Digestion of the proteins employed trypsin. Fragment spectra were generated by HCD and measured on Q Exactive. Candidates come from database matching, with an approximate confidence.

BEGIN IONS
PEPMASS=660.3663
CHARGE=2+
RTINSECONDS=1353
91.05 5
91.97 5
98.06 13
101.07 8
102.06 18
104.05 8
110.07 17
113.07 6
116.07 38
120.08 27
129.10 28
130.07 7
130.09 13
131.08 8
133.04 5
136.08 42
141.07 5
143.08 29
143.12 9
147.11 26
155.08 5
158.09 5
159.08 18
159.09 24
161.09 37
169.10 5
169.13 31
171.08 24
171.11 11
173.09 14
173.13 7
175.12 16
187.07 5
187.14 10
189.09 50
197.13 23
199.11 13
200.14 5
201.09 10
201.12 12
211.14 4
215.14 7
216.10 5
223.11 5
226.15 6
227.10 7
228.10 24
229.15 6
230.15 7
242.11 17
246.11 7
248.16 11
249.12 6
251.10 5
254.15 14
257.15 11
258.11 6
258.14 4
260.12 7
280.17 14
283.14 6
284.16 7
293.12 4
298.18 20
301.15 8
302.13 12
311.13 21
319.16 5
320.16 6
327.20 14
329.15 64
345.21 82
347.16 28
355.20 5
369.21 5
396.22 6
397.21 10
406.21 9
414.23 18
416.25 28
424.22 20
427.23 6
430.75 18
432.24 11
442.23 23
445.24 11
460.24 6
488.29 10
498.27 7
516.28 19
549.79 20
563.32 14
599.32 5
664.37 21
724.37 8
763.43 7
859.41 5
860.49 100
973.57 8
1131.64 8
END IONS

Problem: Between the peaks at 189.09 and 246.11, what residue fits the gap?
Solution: Taking the difference yields 57.02, in agreement with glycine (G), residue mass 57.02.

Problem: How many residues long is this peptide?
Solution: Peptide length = 13 residues.

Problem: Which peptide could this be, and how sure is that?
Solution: STGTLPVTFAPTK - 99%

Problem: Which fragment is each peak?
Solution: y1 (147.11) | y2 (248.16) | y3 (345.21) | y4 (416.25) | y5 (563.32) | y6 (664.37) | y7 (763.43) | y8 (860.49) | y8++ (430.75) | y9 (973.57) | y11 (1131.64) | b2 (189.09) | b3 (246.11) | b4 (347.16) | b5 (460.24) | y1-H2O (129.10) | y1-NH3 (130.09) | y2-H2O (230.15) | y3-H2O (327.20) | b2-H2O (171.08) | b3-H2O (228.10) | b4-H2O (329.15) | b5-H2O (442.23) | a2 (161.09) | a4 (319.16) | a5 (432.24) | internal TG-CO (131.08) | internal TG-H2O (141.07) | internal TG (159.08) | internal AP (169.10) | internal PV-CO (169.13) | internal PT-CO (171.11) | internal VT-CO (173.13) | internal TL-CO (187.14) | internal PV (197.13) | internal PT (199.11) | internal VT (201.12) | internal LP (211.14) | internal TL (215.14) | internal TGT-H2O (242.11) | internal TF (249.12) | internal TGT (260.12) | internal PVT-H2O (280.17) | internal PVT (298.18) | internal TFA (320.16) | internal GTLP (369.21) | internal PVTF (445.24) | internal PVTFA (516.28) | imm F (120.08)

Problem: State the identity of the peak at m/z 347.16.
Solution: The signal at m/z 347.16 is annotated b4: the first 4 residues (STGT), charge 1+.